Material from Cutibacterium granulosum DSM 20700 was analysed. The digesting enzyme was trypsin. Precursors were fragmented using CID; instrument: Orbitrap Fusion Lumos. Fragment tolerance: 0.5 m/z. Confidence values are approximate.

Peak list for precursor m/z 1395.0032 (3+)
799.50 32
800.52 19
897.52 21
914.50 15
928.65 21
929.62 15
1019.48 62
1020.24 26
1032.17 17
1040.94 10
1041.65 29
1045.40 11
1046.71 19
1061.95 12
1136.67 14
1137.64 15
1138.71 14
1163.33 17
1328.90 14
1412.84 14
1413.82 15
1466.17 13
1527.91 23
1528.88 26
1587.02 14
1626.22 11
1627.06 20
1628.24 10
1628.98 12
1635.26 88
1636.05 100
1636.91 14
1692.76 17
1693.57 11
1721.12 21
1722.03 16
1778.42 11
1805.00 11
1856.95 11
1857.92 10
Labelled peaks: {"799.50": "y7", "914.50": "b9", "928.65": "y8", "929.62": "y8 M+1", "1041.65": "y9", "1137.64": "a12", "1328.90": "y24²⁺", "1413.82": "y12", "1466.17": "y26²⁺", "1527.91": "b15", "1528.88": "y13", "1587.02": "y29²⁺", "1635.26": "y30²⁺", "1692.76": "y31²⁺ or b32²⁺", "1721.12": "y32²⁺", "1778.42": "y33²⁺", "1805.00": "y15"}
Interpretation: LASDLQN[Deamidated]GNPPGSFQGHAGAELTDYIDN[Deamidated]EQIEPVDDLIK
Est. probability: 25%
Lower-ranked matches: LASDLQN[Deamidated]GNPPGSFQGHAGAELTDYIDNEQ[Deamidated]IEPVDDLIK (20%); LASDLQNGN[Deamidated]PPGSFQGHAGAELTDYIDN[Deamidated]EQIEPVDDLIK (15%); LASDLQNGN[Deamidated]PPGSFQGHAGAELTDYIDNEQ[Deamidated]IEPVDDLIK (10%); other (30%)
Too few site-determining ions to place the modification firmly.
Measured neutral mass: 4181.988 Da